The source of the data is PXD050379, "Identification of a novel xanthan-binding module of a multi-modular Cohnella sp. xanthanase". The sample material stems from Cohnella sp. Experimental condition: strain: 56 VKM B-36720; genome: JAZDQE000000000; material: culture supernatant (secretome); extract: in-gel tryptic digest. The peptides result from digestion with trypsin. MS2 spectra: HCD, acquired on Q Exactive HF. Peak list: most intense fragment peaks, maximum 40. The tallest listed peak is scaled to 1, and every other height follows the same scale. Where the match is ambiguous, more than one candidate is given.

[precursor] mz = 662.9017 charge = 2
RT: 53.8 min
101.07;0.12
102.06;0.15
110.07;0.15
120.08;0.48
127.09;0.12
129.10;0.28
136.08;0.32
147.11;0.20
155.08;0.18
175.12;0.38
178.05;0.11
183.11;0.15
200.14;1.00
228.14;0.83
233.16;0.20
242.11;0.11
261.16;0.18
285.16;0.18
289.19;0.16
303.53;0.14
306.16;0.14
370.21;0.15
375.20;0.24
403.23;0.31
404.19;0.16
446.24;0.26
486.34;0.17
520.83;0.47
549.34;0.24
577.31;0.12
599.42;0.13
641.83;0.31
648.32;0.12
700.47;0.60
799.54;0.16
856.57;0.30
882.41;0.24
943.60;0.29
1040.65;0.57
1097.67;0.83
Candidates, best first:
* NLGPSGVTIVIVR - 99%
PTMs: none | Elemental formula: C59H105N17O17 | Precursor mass error: +1.1 ppm | Bonds covered: 9 of 12 | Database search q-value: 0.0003 | Precursor neutral mass: 1323.789 Da | Residues the ladder does not order: N1-L2, V10-V12
Fragment ions:
101.07;0.12 [none]
102.06;0.15 [none]
110.07;0.15 [none]
120.08;0.48 [none]
127.09;0.12 [int GP-CO]
129.10;0.28 [none]
136.08;0.32 [none]
147.11;0.20 [none]
155.08;0.18 [int GP]
175.12;0.38 [y1]
178.05;0.11 [none]
183.11;0.15 [none]
200.14;1.00 [a2]
228.14;0.83 [b2]
233.16;0.20 [none]
242.11;0.11 [int GPS]
261.16;0.18 [none]
285.16;0.18 [b3]
289.19;0.16 [none]
303.53;0.14 [none]
306.16;0.14 [none]
370.21;0.15 [none]
375.20;0.24 [none]
403.23;0.31 [none]
404.19;0.16 [none]
446.24;0.26 [none]
486.34;0.17 [y4]
520.83;0.47 [y10++]
549.34;0.24 [y11++]
577.31;0.12 [none]
599.42;0.13 [y5]
641.83;0.31 [none]
648.32;0.12 [none]
700.47;0.60 [y6]
799.54;0.16 [y7]
856.57;0.30 [y8]
882.41;0.24 [none]
943.60;0.29 [y9]
1040.65;0.57 [y10]
1097.67;0.83 [y11]